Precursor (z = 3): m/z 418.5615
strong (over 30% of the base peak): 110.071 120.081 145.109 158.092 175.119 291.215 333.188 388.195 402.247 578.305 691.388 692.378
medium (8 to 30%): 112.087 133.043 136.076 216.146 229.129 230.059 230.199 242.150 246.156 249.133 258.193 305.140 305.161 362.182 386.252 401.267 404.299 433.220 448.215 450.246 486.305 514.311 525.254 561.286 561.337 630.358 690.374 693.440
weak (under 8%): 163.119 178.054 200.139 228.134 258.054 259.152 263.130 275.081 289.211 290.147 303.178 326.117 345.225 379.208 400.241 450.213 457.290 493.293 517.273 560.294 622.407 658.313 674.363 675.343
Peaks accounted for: 175.119 y1 | 145.109 whole tag | 158.092 y1-NH3 | 110.071 H immonium | 388.195 b3 | 525.254 b4 | 630.358 y5 | 112.087 R-NH3 immonium | 517.273 y4 | 290.147 y2 | 263.130 b4++
ID: (itraq4)-GADHVLNLDR
Estimated confidence: 98%
Theoretical neutral mass: 1252.6646 Da | Precursor error: -1.5 ppm | Cleavages seen: 6 of 9 | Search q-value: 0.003 | From protein: Testis-specific serine kinase substrate (Tsks, O54887) | Position in protein: 427-436 | Species: Mus musculus | Precursor neutral mass: 1252.663 Da

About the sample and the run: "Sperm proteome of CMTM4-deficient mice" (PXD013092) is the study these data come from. Sample species: Mus musculus. Conditions of this sample: material: sperm; itraq mix: Cmtm4 knockout and wild type. The peptides result from digestion with trypsin. The instrument used was Q Exactive.